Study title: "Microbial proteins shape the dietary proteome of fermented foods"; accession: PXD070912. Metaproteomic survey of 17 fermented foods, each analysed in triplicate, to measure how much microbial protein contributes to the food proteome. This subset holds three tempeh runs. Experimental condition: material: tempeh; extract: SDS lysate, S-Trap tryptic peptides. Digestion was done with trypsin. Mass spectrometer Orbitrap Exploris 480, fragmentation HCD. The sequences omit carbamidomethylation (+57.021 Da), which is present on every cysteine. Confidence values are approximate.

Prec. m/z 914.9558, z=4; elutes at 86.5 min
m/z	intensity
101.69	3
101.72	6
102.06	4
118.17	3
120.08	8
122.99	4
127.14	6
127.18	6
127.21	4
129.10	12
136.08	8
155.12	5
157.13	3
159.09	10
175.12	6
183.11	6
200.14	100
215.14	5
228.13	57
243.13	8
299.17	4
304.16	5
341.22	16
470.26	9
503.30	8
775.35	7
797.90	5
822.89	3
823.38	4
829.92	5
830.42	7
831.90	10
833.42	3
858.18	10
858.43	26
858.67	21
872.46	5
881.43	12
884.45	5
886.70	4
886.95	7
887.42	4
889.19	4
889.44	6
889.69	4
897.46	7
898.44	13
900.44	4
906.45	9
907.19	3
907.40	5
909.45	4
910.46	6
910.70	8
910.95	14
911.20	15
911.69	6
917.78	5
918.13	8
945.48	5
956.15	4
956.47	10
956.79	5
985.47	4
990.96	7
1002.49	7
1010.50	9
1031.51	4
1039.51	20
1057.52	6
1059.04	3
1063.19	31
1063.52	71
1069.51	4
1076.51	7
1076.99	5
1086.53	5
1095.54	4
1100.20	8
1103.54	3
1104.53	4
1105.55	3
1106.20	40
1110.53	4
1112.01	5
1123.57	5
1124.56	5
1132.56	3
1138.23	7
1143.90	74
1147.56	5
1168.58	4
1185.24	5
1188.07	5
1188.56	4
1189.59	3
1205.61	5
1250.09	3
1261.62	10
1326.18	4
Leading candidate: NILEASYDTKFEEINKVLFGREEGQQQGEER (firm)
PTMs: none
Explained intensity: 67%
Observed mass: 3655.794 Da
Peak assignments: y1 = 175.12; y2 = 304.16; y13^2 = 775.35; y14^2 = 831.90; y15^2 = 881.43; y16^2 = 945.48; y17^2 = 1002.49; y18^2 = 1059.04; y19^2 = 1123.57; y20^2 = 1188.07; y21^2 = 1261.62; y23^3 = 917.78; y24^3 = 956.15; y25^3 = 1010.50; y26^3 = 1039.51; y27^3 = 1063.19; y28^3 = 1106.20; y29^3 = 1143.90; y29^4 = 858.18; b2 = 228.13; b3 = 341.22; b4 = 470.26; b23^3 = 909.45; y14-H2O^2 = 822.89; y14-NH3^2 = 823.38; a2 = 200.14; parent-H2O^4 = 910.46; parent-NH3^4 = 910.70; int LE-CO = 215.14; int LE = 243.13; imm E = 102.06; imm F = 120.08; imm Y = 136.08; y29^4+i = 858.43; y29^4+2i = 858.67; parent-NH3^4+i = 910.95; parent-NH3^4+2i = 911.20; y24^3+i = 956.47; y27^3+i = 1063.52